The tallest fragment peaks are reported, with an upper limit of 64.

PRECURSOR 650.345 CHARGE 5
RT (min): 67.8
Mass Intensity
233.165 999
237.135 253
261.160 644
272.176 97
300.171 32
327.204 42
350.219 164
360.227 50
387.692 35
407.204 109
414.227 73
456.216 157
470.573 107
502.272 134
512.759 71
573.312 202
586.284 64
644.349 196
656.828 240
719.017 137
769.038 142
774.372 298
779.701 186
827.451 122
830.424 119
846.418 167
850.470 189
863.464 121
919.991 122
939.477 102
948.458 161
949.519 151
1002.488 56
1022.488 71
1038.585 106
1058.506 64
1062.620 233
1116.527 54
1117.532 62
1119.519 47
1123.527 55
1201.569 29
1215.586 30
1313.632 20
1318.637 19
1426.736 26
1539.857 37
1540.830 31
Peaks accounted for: 774.372 y7, 387.692 y7²⁺, 1215.586 y11, 656.828 y12²⁺ +P, 470.573 y13³⁺ +P, 300.171 b2 +WI, 863.464 b14²⁺, 272.176 a2
Potential peptides:
  WIEDVKDSQLRELLLPPPDTKPGQTESR [uncertain]
Measured neutral mass: 3246.689 Da
Looks chimeric with: DLGAQYAAASPAWAAAQQR, 3+, precursor 649.32. Ions: 502.272 y4, 573.312 y5, 644.349 y6, 830.424 y7, 1116.527 b12

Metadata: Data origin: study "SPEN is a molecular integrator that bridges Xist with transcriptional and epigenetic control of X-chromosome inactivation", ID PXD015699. Sampled organism(s): Mus musculus. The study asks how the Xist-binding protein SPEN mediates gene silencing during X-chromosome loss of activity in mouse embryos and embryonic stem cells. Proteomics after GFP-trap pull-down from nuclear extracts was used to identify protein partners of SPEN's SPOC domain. Conditions of this sample: material: nuclear extract; extract: GFP-trap immunoprecipitate. The proteins underwent trypsin digestion. Fragmentation was carried out by HCD, with Q Exactive HF-X as the instrument.